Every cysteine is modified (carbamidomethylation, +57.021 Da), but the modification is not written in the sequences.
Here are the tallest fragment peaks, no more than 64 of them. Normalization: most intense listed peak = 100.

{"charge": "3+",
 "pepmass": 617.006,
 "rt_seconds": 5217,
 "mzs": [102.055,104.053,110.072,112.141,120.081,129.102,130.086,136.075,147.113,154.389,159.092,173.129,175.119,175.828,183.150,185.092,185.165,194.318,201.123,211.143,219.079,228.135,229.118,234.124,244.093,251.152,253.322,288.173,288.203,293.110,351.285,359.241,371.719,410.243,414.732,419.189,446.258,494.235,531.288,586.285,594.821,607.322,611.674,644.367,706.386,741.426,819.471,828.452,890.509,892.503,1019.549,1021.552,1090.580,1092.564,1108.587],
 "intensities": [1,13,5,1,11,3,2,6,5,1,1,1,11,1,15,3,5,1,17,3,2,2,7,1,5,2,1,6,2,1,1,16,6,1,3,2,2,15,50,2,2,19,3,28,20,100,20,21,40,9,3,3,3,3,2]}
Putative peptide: DQLHIVLAMSPIGDALR, probability 99%
Mods: none
Matched intensity: 78%
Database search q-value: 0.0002
Source protein: Dynein axonemal heavy chain 7 (Dhc36C, A0A6H2EJG3)
Location: 2455-2471
Species: Drosophila melanogaster
Measured neutral mass: 1847.996 Da
Order not fixed by the main ion series: D1-Q2, L3-H4, G13-D14
Marked peaks: 741.426 y(7), 531.288 y(5), 890.509 b(8), 644.367 y(6), 828.452 y(8), 819.471 b(7), 706.386 b(6), 607.322 b(5), 359.241 y(3), 183.150 internal PI-CO, 494.235 b(4), 104.053 imm. M, 175.119 y(1), 244.093 b(2), 110.072 imm. H, 185.092 internal SP, 1090.580 b(10)-H2O, 414.732 y(8) 2+, 211.143 internal PI, 1021.552 b(9), 251.152 internal LH, 1108.587 b(10), 288.203 y(2), 219.079 internal MS, 410.243 b(7) 2+

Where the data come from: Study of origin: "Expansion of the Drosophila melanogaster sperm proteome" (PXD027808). The sample was obtained from Drosophila melanogaster. Sperm in LDS buffer with reducing agent, 1D SDS-PAGE, in-gel trypsin digestion; nano C18 EASY-spray column, 120 min acetonitrile gradient; Q Exactive, data-dependent Top 20 MS/MS. The digestion used trypsin. The experiment used Q Exactive as its mass spectrometer.